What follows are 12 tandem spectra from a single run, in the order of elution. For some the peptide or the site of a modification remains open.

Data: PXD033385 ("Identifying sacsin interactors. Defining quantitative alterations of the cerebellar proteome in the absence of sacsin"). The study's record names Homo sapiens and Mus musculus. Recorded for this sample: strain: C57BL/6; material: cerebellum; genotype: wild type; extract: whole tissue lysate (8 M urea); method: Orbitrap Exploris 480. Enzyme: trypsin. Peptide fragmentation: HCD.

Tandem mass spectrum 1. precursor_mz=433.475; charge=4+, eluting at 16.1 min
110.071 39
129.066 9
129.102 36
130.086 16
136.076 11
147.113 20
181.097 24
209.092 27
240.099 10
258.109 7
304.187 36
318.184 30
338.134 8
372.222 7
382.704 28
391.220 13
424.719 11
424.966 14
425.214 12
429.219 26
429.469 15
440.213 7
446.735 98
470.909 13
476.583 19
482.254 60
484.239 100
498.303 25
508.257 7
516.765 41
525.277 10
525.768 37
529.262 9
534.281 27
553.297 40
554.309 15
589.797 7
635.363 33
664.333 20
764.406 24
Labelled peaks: 484.239 = y(9)^2+; 446.735 = b(7)^2+; 482.254 = b(8)^2+; 516.765 = b(9)-18^2+; 553.297 = y(5); 110.071 = imm H; 525.768 = b(9)^2+; 129.102 = y(1)-18; 635.363 = b(5); 318.184 = b(5)^2+; 382.704 = b(6)^2+; 429.219 = p-17^4+; 498.303 = b(4); 764.406 = b(6); 181.097 = int PT(-h2o); 664.333 = y(6)-17; 147.113 = y(1); 130.086 = y(1)-17; 429.469 = p-17^4+ 13C; 240.099 = int EQ-18; 258.109 = int EQ; 589.797 = b(10)^2+
Hits:
1. LRVEHEQASQPT(-h2o)PEK	likely, 65%
2. LRVEHEQASQPTPE(-h2o)K	long shot, 20%
Positional isomers that this scan does not fully resolve.
Taxon: Mus musculus

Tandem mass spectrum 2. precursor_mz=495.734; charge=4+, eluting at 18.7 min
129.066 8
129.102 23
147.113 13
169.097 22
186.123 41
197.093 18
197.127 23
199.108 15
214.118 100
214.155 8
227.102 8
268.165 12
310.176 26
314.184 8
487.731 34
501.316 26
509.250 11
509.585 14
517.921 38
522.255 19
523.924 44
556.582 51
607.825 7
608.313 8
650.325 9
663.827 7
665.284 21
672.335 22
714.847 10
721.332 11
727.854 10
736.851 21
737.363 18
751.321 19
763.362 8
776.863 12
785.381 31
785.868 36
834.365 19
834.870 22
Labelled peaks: 214.118 = b(2); 556.582 = y(14)^3+; 186.123 = a(2); 785.381 = y(14)-98^2+; 501.316 = y(4); 197.127 = int VP; 129.102 = y(1)-18; 672.335 = y(12)-98^2+; 834.870 = y(14)^2+ 13C; 736.851 = y(13)-98^2+; 834.365 = y(14)^2+; 522.255 = b(5)-17; 197.093 = b(2)-17; 199.108 = int PE-28; 147.113 = y(1); 721.332 = y(12)^2+; 650.325 = b(6)-18; 227.102 = int PE; 607.825 = y(11)-98^2+
Hits:
1. VNVPEESRNGETS(ph)PRTK	toss-up, 60%
2. VNVPEES(ph)RNGETSPRTK	long shot, 15%
3. VNVPEESRNGET(ph)SPRTK	long shot, 5%
Positional isomers that this scan does not fully resolve.

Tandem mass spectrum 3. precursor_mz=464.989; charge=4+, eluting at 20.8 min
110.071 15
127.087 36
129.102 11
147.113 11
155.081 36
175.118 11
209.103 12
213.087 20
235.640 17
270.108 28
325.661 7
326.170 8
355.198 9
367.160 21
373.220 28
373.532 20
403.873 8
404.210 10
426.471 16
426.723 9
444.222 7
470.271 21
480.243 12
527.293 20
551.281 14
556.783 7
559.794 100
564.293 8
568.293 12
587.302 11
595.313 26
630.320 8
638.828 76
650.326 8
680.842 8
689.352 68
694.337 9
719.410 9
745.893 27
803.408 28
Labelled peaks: 559.794 = y(11)^2+; 638.828 = y(13)^2+; 689.352 = y(14)^2+; 155.081 = b(2); 127.087 = a(2); 270.108 = int GPD; 373.220 = y(3); 803.408 = y(16)^2+; 745.893 = y(15)^2+; 595.313 = y(12)^2+; 367.160 = b(4); 470.271 = y(4); 213.087 = int PD; 373.532 = y(11)^3+; 527.293 = y(5); 235.640 = y(4)^2+; 426.471 = y(17)^4+; 110.071 = imm H; 551.281 = y(11)-17^2+; 480.243 = b(5); 568.293 = y(17)^3+; 175.118 = y(1); 587.302 = y(18)^3+; 426.723 = y(17)^4+ 13C; 694.337 = b(15)^2+; 680.842 = y(14)-17^2+; 630.320 = y(13)-17^2+; 326.170 = int PDL; 444.222 = b(14)^3+
Hits:
1. PGPDLTSAPGRGSHGPPTR	near certain, 99%
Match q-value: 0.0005; Taxon: Mus musculus; Order not shown by the fragments: P9-H14, P17-T18

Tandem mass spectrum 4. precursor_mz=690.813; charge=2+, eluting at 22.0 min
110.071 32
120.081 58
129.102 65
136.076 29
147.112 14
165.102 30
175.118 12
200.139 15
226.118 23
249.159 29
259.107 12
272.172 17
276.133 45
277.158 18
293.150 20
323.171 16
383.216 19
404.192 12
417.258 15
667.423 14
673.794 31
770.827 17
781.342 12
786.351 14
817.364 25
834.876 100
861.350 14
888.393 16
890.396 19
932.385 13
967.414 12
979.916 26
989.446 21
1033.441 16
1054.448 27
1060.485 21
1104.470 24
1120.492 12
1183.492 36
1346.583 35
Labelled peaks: 110.071 = imm H; 249.159 = a(2); 136.076 = imm Y; 1104.470 = y(10); 383.216 = y(3); 1033.441 = y(9); 861.350 = y(7); 932.385 = y(8); 175.118 = y(1)
Hits:
1. YLATAS(fo)TM(ox)DHAR	toss-up, 55%
2. YLATAST(fo)M(ox)DHAR	long shot, 20%
Positional isomers that this scan does not fully resolve.

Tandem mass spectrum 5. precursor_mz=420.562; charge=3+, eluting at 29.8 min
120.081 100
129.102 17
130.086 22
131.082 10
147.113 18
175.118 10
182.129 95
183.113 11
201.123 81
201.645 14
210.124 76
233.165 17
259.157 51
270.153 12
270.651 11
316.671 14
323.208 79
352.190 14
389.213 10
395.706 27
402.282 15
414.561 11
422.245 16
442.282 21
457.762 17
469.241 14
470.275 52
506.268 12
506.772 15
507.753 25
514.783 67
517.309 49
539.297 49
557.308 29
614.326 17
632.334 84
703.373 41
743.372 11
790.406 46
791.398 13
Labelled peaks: no ion series assigned
Hits: not identified

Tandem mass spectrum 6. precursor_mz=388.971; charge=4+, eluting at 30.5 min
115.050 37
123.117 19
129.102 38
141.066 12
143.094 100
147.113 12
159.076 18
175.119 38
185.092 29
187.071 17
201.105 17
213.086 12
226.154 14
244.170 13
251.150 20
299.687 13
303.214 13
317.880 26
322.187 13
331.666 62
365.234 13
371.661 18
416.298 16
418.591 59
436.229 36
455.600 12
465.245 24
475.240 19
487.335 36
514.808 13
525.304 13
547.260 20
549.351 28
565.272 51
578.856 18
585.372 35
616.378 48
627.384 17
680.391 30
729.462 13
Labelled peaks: 616.378 = y(5); 129.102 = y(1)-18; 487.335 = y(4); 416.298 = y(3); 299.687 = y(5)-18^2+; 244.170 = y(4)^2+; 729.462 = y(6); 365.234 = y(6)^2+; 147.113 = y(1)
Hits:
1. KQ(deam)FGHPQIEARIK	toss-up, 45%
2. KQFGHPQ(deam)IEARIK	long shot, 30%

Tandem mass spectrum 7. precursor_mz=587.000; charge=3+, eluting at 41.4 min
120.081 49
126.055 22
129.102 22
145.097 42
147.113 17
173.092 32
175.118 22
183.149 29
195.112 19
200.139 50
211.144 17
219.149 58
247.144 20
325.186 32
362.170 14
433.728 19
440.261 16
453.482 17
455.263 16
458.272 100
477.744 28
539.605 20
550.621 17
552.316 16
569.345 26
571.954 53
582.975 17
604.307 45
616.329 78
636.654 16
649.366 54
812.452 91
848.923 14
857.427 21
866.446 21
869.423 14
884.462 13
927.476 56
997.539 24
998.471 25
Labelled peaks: 649.366 = y(7); 325.186 = y(7)^2+; 997.539 = b(11); 129.102 = y(1)-18; 866.446 = b(10)-18; 433.728 = b(10)-18^2+; 147.113 = y(1); 552.316 = y(6); 455.263 = y(5); 884.462 = b(10)
Hits:
1. PRASGTGGLSLLPPPPGGK	very likely, 90%
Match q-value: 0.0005; Taxon: Mus musculus; Order not shown by the fragments: P1-S10, P15-G18

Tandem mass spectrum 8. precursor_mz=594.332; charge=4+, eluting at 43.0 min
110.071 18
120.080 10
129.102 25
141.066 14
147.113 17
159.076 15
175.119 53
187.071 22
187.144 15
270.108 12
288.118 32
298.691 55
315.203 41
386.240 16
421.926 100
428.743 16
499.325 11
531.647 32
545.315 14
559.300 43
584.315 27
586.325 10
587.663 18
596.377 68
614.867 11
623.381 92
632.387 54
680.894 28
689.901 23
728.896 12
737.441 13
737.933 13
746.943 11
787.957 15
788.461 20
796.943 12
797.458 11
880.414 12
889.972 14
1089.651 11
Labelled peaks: 596.377 = y(6); 298.691 = y(6)^2+; 315.203 = y(3); 288.118 = int ASE; 129.102 = y(1)-18; 110.071 = imm H; 147.113 = y(1); 386.240 = y(4); 889.972 = b(16)^2+; 270.108 = int ASE-18; 880.414 = b(8); 499.325 = y(5)
Hits:
1. VQDHIASELLKN(deam)KDSVPLAPAK	toss-up, 45%
2. VQDHIASELLKNKDSVPLAPAK via the M+1 peak	toss-up, 40%
The extra dalton could be deamidation or an isotope peak.
Taxon: Mus musculus

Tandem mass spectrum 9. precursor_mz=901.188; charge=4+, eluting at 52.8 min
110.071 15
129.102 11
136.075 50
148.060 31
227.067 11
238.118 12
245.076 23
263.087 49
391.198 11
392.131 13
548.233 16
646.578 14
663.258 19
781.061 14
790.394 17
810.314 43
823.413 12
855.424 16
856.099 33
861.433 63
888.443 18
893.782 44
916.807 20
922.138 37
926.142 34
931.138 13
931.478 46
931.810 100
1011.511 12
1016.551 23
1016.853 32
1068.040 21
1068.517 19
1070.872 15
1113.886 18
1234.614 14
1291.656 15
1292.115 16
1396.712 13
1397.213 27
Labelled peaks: 931.810 = b(24)^3+ 13C; 861.433 = b(22)^3+; 136.075 = imm Y; 263.087 = y(2); 931.478 = b(24)^3+; 893.782 = b(23)^3+; 810.314 = y(7); 148.060 = y(1); 1397.213 = b(24)^2+ 13C; 245.076 = y(2)-18; 1068.040 = b(18)^2+; 663.258 = int PTGYED; 1113.886 = b(29)^3+; 790.394 = b(20)^3+; 548.233 = int PTGYE; 110.071 = imm H; 1070.872 = b(28)^3+; 1234.614 = b(21)^2+; 392.131 = y(3); 1396.712 = b(24)^2+; 823.413 = b(21)^3+
Hits:
1. IRTKPFPW(ox)GDGNHTLFHNPHVNPLPTGYEDE	long shot, 15%
2. IRTKPFPWGDGNH(ox)TLFHNPHVNPLPTGYEDE	long shot, 5%
3. IRTKPFPWGDGNHTLFH(ox)NPHVNPLPTGYEDE	long shot, 5%
Positional isomers that this scan does not fully resolve.

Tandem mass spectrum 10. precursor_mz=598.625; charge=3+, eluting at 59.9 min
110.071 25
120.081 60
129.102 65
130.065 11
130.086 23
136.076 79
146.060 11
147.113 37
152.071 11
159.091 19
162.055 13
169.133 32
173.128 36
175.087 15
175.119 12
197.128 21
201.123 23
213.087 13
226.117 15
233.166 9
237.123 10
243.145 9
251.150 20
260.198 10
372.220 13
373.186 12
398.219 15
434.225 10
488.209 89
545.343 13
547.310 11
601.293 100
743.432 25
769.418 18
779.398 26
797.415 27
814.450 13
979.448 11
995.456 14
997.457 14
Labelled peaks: 601.293 = b(5); 488.209 = b(4); 129.102 = y(1)-18; 120.081 = imm F; 147.113 = y(1); 169.133 = int PV-28; 797.415 = b(7); 779.398 = y(6); 130.086 = y(1)-17; 197.128 = int PV; 159.091 = imm W; 769.418 = a(7); 997.457 = y(7); 373.186 = b(3); 979.448 = y(7)-18; 260.198 = y(2)
Hits:
1. RTDDIPVW(diox)DQEFLK	very likely, 90%
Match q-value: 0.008; Order not shown by the fragments: R1-D3, P6-V7, D9-F12

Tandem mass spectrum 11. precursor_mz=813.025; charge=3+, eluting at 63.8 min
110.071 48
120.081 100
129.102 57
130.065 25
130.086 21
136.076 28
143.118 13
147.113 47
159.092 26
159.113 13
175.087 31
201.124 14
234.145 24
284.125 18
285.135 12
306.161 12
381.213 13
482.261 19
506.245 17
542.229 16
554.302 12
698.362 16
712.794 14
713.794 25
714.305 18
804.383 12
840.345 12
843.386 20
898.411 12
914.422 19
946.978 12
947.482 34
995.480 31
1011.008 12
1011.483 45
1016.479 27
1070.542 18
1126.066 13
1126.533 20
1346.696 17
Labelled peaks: 120.081 = imm F; 129.102 = y(1)-18; 110.071 = imm H; 147.113 = y(1); 1011.483 = y(9); 947.482 = y(9)-64; 159.092 = imm W; 713.794 = b(11)^2+; 234.145 = y(2); 130.086 = y(1)-17; 843.386 = y(7); 914.422 = y(8); 482.261 = y(4); 284.125 = int DPA; 506.245 = y(9)^2+; 542.229 = b(8)^2+; 381.213 = y(3); 840.345 = b(6)
Hits:
1. FW(diox)AHEHWGLDDPADVM(ox)TFSK	long shot, 35%

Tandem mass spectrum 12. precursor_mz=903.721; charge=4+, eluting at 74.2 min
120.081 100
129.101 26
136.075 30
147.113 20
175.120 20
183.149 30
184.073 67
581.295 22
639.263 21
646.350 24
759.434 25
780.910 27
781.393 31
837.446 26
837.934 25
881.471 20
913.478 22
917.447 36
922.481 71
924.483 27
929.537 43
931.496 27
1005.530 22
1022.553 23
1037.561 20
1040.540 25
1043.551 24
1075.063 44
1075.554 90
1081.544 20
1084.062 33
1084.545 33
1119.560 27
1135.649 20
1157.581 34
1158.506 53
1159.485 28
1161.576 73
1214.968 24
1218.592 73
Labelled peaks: 120.081 = imm F; 1075.554 = b(19)-17^2+; 1218.592 = y(12); 1161.576 = y(11); 922.481 = b(16)-18^2+; 1075.063 = b(19)-18^2+; 917.447 = y(9); 1084.062 = b(19)^2+; 136.075 = imm Y; 931.496 = b(16)^2+; 780.910 = b(13)^2+; 129.101 = y(1)-18; 837.446 = b(14)^2+; 1040.540 = b(18)^2+; 581.295 = y(11)^2+; 147.113 = y(1)
Hits:
1. TVRM(ox)YPFQIHSIALSTFASLIGPFGGFFASGFK via the M+1 peak	likely, 70%
2. TVRMYPFQIH(ox)SIALSTFASLIGPFGGFFASGFK via the M+1 peak	long shot, 10%
3. TVRMYP(ox)FQIHSIALSTFASLIGPFGGFFASGFK via the M+1 peak	long shot, 5%
Positional isomers that this scan does not fully resolve.